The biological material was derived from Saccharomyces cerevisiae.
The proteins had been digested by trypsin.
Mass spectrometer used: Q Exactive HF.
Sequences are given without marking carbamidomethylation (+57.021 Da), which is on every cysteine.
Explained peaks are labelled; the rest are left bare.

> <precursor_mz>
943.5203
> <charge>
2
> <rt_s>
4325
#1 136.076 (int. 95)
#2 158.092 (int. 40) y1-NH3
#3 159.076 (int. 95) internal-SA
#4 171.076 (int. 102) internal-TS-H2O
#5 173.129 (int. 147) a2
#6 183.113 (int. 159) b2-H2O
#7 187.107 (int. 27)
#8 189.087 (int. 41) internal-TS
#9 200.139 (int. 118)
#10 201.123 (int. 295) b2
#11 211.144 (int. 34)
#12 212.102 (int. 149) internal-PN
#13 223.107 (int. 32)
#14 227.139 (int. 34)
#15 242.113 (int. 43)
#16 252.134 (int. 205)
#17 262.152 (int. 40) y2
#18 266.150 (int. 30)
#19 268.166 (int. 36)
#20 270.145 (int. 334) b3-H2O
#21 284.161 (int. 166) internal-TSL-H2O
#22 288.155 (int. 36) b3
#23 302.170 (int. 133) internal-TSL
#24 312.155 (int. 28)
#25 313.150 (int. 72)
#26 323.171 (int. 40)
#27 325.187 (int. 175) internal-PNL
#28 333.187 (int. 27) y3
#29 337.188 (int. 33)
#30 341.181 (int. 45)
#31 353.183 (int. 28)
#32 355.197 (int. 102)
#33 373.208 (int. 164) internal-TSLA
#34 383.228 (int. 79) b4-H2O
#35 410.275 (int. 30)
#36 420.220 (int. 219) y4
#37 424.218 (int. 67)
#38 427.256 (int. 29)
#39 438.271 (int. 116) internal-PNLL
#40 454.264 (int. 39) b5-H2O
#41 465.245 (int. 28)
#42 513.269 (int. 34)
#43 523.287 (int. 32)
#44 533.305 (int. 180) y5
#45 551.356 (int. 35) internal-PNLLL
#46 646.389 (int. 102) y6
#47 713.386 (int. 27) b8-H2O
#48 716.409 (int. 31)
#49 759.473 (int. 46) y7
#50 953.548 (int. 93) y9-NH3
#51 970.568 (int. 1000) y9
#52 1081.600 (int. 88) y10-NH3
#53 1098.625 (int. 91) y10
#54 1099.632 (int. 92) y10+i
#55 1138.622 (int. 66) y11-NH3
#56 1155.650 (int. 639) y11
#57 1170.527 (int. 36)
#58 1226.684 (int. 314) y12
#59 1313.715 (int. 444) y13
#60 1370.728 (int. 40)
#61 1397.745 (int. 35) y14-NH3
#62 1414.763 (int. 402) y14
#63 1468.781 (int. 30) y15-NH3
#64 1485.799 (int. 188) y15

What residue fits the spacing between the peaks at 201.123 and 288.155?
Measured gap 87.032 versus residue mass 87.032: a match to serine (S).

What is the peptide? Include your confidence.
VTSLATSAGQPNLLLSASR
Estimated probability: 0.99

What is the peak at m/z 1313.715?
m/z 1313.715 is identified as y13, representing the last 13 residues (SAGQPNLLLSASR), charge 1+.

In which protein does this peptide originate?
Small ribosomal subunit protein RACK1 (ASC1, P38011), residues 20 to 38.